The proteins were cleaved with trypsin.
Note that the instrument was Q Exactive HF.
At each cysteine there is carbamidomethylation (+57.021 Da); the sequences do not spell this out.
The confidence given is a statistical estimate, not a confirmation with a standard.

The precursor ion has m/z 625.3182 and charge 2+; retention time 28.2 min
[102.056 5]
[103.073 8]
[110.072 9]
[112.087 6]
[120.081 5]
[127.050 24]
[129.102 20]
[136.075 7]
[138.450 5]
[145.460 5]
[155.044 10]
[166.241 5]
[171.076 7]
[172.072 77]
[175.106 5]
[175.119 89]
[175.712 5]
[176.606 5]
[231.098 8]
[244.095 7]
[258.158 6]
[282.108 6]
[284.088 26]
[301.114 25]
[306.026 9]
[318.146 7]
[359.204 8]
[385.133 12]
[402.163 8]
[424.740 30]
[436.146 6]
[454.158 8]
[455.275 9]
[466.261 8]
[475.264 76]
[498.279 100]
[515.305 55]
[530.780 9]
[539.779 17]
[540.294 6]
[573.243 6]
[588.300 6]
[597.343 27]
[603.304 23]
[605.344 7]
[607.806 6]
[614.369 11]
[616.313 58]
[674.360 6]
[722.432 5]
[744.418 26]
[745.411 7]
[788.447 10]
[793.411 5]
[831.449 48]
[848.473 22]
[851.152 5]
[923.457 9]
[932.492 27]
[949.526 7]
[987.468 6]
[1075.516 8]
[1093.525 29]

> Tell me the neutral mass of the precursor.
The value is 1248.622 Da, the product of (m/z − 1.00728) and 2.

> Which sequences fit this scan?
GNETSFVPSRR
Confidence: 99%

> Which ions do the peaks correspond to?
- imm E, 102.06
- imm R-NH3, 112.09
- imm F, 120.08
- b2-NH3, 155.04
- b2, 172.07
- y1, 175.12
- ET internal, 231.10
- NE internal, 244.10
- b3-NH3, 284.09
- b3, 301.11
- b4-NH3, 385.13
- b4, 402.16
- y7^2, 424.74
- y8-H2O^2, 466.26
- y8^2, 475.26
- y4-NH3, 498.28
- y4, 515.31
- y9-H2O^2, 530.78
- y10-NH3^2, 588.30
- y5-NH3, 597.34
- y5, 614.37
- prec-H2O^2, 616.31
- y6-NH3, 744.42
- y7-NH3, 831.45
- y7, 848.47
- y8-NH3, 932.49
- y8, 949.53
- b10, 1075.52